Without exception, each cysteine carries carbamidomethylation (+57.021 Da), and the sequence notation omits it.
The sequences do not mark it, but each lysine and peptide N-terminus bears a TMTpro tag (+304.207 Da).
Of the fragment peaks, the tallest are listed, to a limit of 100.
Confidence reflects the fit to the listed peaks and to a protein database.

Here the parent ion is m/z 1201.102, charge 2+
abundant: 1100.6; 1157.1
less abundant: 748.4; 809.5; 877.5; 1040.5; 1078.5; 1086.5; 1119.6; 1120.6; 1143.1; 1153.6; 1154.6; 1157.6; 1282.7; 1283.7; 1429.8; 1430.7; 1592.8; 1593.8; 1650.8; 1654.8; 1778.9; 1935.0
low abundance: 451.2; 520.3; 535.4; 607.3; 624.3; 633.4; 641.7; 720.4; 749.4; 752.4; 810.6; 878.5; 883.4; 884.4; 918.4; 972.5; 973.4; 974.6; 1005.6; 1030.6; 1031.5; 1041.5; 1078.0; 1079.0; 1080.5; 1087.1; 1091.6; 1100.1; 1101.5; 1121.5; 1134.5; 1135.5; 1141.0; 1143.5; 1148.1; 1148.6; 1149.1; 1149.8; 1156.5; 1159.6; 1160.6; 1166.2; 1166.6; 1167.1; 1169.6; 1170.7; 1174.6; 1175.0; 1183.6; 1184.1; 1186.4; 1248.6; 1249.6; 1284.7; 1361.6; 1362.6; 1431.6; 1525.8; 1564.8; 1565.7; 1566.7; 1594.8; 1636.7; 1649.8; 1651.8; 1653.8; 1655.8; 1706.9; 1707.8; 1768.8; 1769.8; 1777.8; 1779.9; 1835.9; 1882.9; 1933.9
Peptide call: SQIDEYLEFYGGAGVQHIA
Certainty: confident
Modifications: only the fixed ones | Theoretical neutral mass: 2400.1922 Da | Share of listed intensity explained: 38% | Bond coverage: 15 of 18 | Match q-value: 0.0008 | Measured neutral mass: 2400.189 Da | Residues whose order the peaks leave open: G14-V15, Q16-I18
Fragment annotation: y4-NH3+ at 451.2, b2+ at 520.3, y6-NH3+ at 607.3, b3+ at 633.4, a4+ at 720.4, b4+ at 748.4, b4+ M+1 at 749.4, y8+ at 752.4, y9+ at 809.5, y9+ M+1 at 810.6, b5+ at 877.5, b5+ M+1 at 878.5, y10+ at 972.5, y18++ at 1005.6, b6+ at 1040.5, b6+ M+1 at 1041.5, y11+ at 1119.6, b7+ at 1153.6, b7+ M+1 at 1154.6, b18++ at 1157.1, y12+ at 1248.6, b8+ at 1282.7, y13+ at 1361.6, b9+ at 1429.8, a10+ at 1564.8, b10+ at 1592.8, y15-NH3+ at 1636.7, b11+ at 1649.8, y15+ at 1653.8, b12+ at 1706.9, y16+ at 1768.8, b13+ at 1777.8, b15+ at 1933.9

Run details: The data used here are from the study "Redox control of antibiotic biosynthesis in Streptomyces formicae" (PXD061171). Organism of origin: Streptomyces formicae. Sample details: material: whole-cell biomass; medium: SFM agar; time: 5 days growth. Proteins were cut into peptides with trypsin. Acquisition: CID on Orbitrap Eclipse. Expect fragment mass errors of up to 0.5 m/z.